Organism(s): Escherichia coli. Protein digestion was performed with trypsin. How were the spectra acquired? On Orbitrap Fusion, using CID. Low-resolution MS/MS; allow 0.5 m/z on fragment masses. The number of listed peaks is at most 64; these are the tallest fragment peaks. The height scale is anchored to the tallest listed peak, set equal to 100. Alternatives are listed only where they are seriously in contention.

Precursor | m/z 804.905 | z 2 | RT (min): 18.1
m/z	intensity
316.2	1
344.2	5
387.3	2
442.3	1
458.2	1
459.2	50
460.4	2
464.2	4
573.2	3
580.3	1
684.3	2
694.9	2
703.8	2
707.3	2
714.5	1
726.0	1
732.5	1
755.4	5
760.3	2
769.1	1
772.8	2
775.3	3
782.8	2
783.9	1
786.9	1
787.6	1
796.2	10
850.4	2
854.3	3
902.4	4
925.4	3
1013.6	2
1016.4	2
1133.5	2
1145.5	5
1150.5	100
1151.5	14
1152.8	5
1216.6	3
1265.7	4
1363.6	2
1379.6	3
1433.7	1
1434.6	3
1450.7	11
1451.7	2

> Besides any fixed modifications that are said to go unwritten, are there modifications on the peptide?
Yes, the peptide has a TMT 6/10/11-plex tag on the N-terminus.

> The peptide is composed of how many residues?
Length: 12 residues.

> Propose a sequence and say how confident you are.
[+229.1629]-NDPQAFNEAFAR 99%

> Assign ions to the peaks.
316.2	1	a1
344.2	5	b1
387.3	2	unknown
442.3	1	unknown
458.2	1	unknown
459.2	50	b2
460.4	2	b2 isotope
464.2	4	y4
573.2	3	unknown
580.3	1	unknown
684.3	2	b4
694.9	2	unknown
703.8	2	unknown
707.3	2	unknown
714.5	1	unknown
726.0	1	unknown
732.5	1	unknown
755.4	5	b5
760.3	2	unknown
769.1	1	unknown
772.8	2	unknown
775.3	3	unknown
782.8	2	unknown
783.9	1	unknown
786.9	1	unknown
787.6	1	unknown
796.2	10	unknown
850.4	2	unknown
854.3	3	y7
902.4	4	b6
925.4	3	y8
1013.6	2	unknown
1016.4	2	b7
1133.5	2	y10-NH3
1145.5	5	b8
1150.5	100	y10
1151.5	14	y10 isotope
1152.8	5	unknown
1216.6	3	b9
1265.7	4	y11
1363.6	2	b10
1379.6	3	unknown
1433.7	1	unknown
1434.6	3	b11
1450.7	11	unknown
1451.7	2	unknown

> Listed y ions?
y4, y7, y8, y10 and y11.

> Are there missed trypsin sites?
Missed sites: 0.

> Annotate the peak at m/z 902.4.
What appears at m/z 902.4 is b6, namely the first 6 residues (NDPQAF), charge 1+.